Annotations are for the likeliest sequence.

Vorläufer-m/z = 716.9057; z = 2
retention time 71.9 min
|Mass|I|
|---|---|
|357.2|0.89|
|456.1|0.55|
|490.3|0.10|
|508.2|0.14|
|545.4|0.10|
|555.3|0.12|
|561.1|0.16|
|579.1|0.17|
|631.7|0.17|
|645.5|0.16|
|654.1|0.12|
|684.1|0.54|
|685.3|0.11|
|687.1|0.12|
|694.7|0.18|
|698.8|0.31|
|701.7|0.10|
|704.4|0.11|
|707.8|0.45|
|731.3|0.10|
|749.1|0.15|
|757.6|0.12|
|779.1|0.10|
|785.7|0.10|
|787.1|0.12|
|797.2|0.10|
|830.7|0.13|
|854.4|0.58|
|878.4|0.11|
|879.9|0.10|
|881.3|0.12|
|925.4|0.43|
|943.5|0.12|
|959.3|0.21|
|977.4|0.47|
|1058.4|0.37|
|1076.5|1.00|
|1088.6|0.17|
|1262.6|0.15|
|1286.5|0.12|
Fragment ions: 357.2 [y3] | 456.1 [y4] | 555.3 [y5] | 684.1 [y6] | 797.2 [y7] | 854.4 [y8] | 925.4 [y9] | 1088.6 [y10] | 1262.6 [y12] | 631.7 [y12 2+] | 508.2 [b5] | 579.1 [b6] | 749.1 [b8] | 878.4 [b9] | 977.4 [b10] | 1076.5 [b11] | 1286.5 [b13] | 561.1 [b6-H2O] | 731.3 [b8-H2O] | 959.3 [b10-H2O] | 1058.4 [b11-H2O] | 707.8 [precursor-H2O 2+]
Rank 1: VASSYAGIEVVPLK (confident)
Chemical formula: C66H109N15O20
Monoisotopic mass: 1431.7973 Da
Backbone bonds with an ion: 10 of 13
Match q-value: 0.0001

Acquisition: Protein digestion was performed with trypsin. Spectra were acquired by CID fragmentation; the instrument was Orbitrap Fusion Lumos. Fragment tolerance: 0.5 m/z.